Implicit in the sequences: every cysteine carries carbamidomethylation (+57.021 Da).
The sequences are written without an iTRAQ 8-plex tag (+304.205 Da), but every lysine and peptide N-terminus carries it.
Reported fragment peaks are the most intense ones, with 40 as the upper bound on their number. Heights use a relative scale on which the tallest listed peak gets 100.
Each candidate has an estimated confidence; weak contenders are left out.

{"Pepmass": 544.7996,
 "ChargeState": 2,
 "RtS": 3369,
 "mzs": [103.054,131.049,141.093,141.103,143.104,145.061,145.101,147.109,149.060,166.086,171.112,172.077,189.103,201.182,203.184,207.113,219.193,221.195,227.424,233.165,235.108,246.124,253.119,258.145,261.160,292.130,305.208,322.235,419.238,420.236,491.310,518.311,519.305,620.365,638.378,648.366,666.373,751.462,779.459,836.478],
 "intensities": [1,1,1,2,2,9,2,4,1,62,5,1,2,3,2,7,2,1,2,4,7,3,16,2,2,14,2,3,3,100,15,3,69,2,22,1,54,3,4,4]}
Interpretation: DVFLGSF
Assignment confidence: confident
PTMs: only the fixed ones | Calculated monoisotopic mass: 1087.5857 Da | Precursor error: -0.9 ppm | Backbone bonds with an ion: 6 of 6 | Measured neutral mass: 1087.585 Da | Stretches of unproven order: none
Fragment assignments: 145.061 -> int. GS | 166.086 -> y1 | 171.112 -> int. LG | 233.165 -> int. FL-CO | 235.108 -> y2-H2O | 253.119 -> y2 | 258.145 -> int. LGS | 261.160 -> int. FL | 292.130 -> y3-H2O | 420.236 -> b1 | 491.310 -> a2 | 519.305 -> b2 | 638.378 -> a3 | 648.366 -> b3-H2O | 666.373 -> b3 | 751.462 -> a4 | 779.459 -> b4 | 836.478 -> b5

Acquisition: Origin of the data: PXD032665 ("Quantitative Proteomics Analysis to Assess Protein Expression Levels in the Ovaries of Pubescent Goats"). Sample origin: Capra hircus. Recorded for this sample: strain: Anhui white goat; material: ovary; itraq mix: prepubertal and pubertal ovaries. Enzyme: trypsin. Acquired on Q Exactive HF.